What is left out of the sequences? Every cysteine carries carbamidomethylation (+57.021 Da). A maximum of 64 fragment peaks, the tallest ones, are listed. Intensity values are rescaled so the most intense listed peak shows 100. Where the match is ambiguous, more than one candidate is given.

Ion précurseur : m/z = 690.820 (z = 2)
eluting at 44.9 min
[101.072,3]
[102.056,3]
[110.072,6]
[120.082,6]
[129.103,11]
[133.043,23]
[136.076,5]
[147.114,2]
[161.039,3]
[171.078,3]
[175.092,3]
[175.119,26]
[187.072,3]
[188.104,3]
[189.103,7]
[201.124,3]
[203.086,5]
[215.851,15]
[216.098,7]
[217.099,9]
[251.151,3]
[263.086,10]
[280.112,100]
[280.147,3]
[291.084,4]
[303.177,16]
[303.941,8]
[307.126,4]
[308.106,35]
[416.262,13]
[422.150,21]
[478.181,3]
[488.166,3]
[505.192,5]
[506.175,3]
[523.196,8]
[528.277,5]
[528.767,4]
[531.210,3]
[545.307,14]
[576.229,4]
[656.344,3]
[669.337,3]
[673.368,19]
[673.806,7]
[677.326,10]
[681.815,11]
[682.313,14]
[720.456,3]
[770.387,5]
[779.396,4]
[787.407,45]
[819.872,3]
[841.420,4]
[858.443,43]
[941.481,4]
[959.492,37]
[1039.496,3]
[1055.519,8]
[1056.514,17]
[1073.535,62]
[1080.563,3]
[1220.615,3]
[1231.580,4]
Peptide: CFNTANQELQR
Conf.: 0.99
Other contenders: none close
Matched intensity: 78% | Backbone bonds with an ion: 10 of 10 | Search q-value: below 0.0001 | Precursor neutral mass: 1379.625 Da | Stretches of unproven order: none
Fragment annotation: 175.119 [y1]; 303.177 [y2]; 416.262 [y3]; 545.307 [y4]; 673.368 [y5]; 787.407 [y6]; 858.443 [y7]; 959.492 [y8]; 1073.535 [y9]; 1220.615 [y10]; 308.106 [b2]; 422.150 [b3]; 523.196 [b4]; 528.277 [y4-NH3]; 770.387 [y6-NH3]; 841.420 [y7-NH3]; 941.481 [y8-H2O]; 1055.519 [y9-H2O]; 1056.514 [y9-NH3]; 505.192 [b4-H2O]; 506.175 [b4-NH3]; 576.229 [b5-H2O]; 133.043 [a1]; 280.112 [a2]; 681.815 [prec-H2O 2+]; 682.313 [prec-NH3 2+]; 188.104 [int NT-CO]; 216.098 [int NT]; 101.072 [imm. Q]; 102.056 [imm. E]; 120.082 [imm. F]

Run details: The biological source of the sample is Mus musculus. Sample details: genotype: wild type; health: healthy. Digestion of the proteins employed trypsin. The peptide ions were fragmented by HCD; the mass spectrometer was Q Exactive HF-X.